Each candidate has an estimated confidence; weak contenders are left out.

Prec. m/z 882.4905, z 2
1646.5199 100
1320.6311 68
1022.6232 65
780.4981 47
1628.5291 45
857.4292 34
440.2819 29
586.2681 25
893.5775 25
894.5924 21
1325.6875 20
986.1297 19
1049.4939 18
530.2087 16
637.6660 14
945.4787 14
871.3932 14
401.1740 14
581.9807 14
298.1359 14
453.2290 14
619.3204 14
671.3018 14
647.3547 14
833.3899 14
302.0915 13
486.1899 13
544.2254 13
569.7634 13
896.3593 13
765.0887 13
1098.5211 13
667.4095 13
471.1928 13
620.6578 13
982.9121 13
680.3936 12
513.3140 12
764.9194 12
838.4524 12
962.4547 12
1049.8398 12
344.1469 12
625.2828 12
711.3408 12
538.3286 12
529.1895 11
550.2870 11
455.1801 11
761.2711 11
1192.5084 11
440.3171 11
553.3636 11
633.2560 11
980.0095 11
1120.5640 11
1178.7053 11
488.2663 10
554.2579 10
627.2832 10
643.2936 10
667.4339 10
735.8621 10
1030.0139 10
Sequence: VLEDEGVELINIPVPK
Probability: 0.95
Molecular formula: C80H134N18O26; Monoisotopic mass: 1762.9717 Da; Matched intensity: 23%; Cleavages seen: 8 of 15; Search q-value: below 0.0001; Measured neutral mass: 1762.966 Da; Order not fixed by the main ion series: V1-E5, P13-K16
What each peak is:
ion	m/z
y4	440.2819
y5	553.3636
b5	586.2681
b6-H2O	625.2828
b6	643.2936
y6	667.4095
y7	780.4981
b8	871.3932
y8	893.5775
y9	1022.6232
y11	1178.7053

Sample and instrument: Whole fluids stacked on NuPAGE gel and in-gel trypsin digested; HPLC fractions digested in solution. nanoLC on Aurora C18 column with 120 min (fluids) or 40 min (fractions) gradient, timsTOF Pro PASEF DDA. Peptides were generated by digestion with trypsin. These spectra were measured on timsTOF Pro.